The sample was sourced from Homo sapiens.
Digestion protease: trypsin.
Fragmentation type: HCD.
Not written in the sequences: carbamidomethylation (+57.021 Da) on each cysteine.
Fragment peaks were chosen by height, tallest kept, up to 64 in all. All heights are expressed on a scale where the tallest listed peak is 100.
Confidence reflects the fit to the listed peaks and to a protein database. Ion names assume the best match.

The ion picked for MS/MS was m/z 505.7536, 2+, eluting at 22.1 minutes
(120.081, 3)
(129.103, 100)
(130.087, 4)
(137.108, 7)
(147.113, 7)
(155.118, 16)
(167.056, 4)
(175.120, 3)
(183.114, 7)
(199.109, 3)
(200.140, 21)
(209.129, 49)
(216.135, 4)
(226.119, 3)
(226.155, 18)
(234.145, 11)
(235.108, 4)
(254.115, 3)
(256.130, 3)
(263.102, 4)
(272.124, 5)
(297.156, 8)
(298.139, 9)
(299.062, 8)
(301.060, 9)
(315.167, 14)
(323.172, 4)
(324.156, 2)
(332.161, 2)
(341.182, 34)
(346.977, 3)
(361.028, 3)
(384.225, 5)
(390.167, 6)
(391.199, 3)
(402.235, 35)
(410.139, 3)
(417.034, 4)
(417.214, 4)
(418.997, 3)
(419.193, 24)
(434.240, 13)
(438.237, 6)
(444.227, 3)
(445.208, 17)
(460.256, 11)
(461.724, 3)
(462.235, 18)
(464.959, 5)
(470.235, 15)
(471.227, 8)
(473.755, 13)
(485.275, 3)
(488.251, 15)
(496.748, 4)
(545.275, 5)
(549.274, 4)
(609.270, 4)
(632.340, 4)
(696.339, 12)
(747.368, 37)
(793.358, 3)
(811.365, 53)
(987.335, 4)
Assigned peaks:
- imm F, 120.081
- y(1)-H2O, 129.103
- y(1)-NH3, 130.087
- y(1), 147.113
- b(2)-NH3, 183.114
- b(2), 200.140
- y(2)-H2O, 216.135
- y(2), 234.145
- int PAS, 256.130
- b(3)-H2O, 297.156
- b(3)-NH3, 298.139
- b(3), 315.167
- y(4)-H2O, 384.225
- int KDF, 391.199
- y(4), 402.235
- int DFM(+15.99), 410.139
- a(4), 434.240
- y(8)-CH4SO 2+, 438.237
- b(4)-H2O, 444.227
- b(4)-NH3, 445.208
- y(8)-NH3 2+, 461.724
- b(4), 462.235
- y(8) 2+, 470.235
- precursor-CH4SO 2+, 473.755
- y(5)-CH4SO, 485.275
- precursor-H2O 2+, 496.748
- b(5)-CH4SO, 545.275
- y(5), 549.274
- b(5), 609.270
- y(6)-CH4SO, 632.340
- y(6), 696.339
- y(7)-CH4SO, 747.368
- y(7)-H2O, 793.358
- y(7), 811.365
Plausible peptides:
1. AKDFM(+15.99)PASK: 99%
Modified residues: oxidation on M5
Molecular formula: C44H71N11O14S
Calculated monoisotopic mass: 1009.4903 Da
Mass error: +2.4 ppm
Share of listed intensity explained: 63%
Bonds covered: 7 of 8
Source protein: Telomerase-binding protein EST1A (SMG6, Q86US8)
Precursor neutral mass: 1009.493 Da